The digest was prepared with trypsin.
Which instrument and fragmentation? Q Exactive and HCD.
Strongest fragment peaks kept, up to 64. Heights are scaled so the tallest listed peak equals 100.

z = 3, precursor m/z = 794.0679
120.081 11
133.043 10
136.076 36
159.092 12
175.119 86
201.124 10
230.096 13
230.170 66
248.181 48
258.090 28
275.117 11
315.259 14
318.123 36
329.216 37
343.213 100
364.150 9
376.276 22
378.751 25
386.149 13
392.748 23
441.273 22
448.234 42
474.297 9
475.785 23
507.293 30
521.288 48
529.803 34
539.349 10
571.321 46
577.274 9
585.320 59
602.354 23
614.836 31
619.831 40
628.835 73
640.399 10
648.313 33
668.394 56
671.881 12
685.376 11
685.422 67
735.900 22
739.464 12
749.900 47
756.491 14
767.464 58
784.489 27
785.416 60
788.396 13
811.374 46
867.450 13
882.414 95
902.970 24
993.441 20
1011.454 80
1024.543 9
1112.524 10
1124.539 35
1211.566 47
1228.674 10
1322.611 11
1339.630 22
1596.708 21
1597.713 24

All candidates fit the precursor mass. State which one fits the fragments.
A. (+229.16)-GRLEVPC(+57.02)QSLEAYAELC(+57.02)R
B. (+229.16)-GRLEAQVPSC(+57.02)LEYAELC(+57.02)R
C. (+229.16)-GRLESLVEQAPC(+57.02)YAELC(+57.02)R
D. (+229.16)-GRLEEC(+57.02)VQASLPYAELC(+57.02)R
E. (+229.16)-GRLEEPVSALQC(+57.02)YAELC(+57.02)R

A ((+229.16)-GRLEVPC(+57.02)QSLEAYAELC(+57.02)R). Matched b and y ions stand at 22 for A, 8 for B, 8 for C, 8 for D and 8 for E.

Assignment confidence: 0.99
Peak assignments:
  133.043 imm(C(cam))
  136.076 imm(Y)
  175.119 y1
  201.124 int SL
  230.096 int PC(+57.02)-CO
  230.170 cleaved tag
  258.090 int PC(+57.02)
  318.123 y2-NH3
  343.213 b4(2+)
  364.150 int EAY
  386.149 int PC(+57.02)Q
  392.748 b5(2+)
  441.273 b6(2+)
  448.234 y3
  521.288 b7(2+)
  539.349 b3-NH3
  577.274 y4
  585.320 b8(2+)
  619.831 b9-H2O(2+)
  628.835 b9(2+)
  648.313 y5
  668.394 b4-NH3
  685.376 b10(2+)
  685.422 b4
  749.900 b11(2+)
  756.491 a5
  767.464 b5-NH3
  784.489 b5
  785.416 b12(2+)
  788.396 precursor-NH3(3+)
  811.374 y6
  882.414 y7
  993.441 y8-H2O
  1011.454 y8
  1024.543 b7-NH3
  1124.539 y9
  1211.566 y10
  1322.611 y11-NH3
  1339.630 y11
  1596.708 y13
  1597.713 y13+i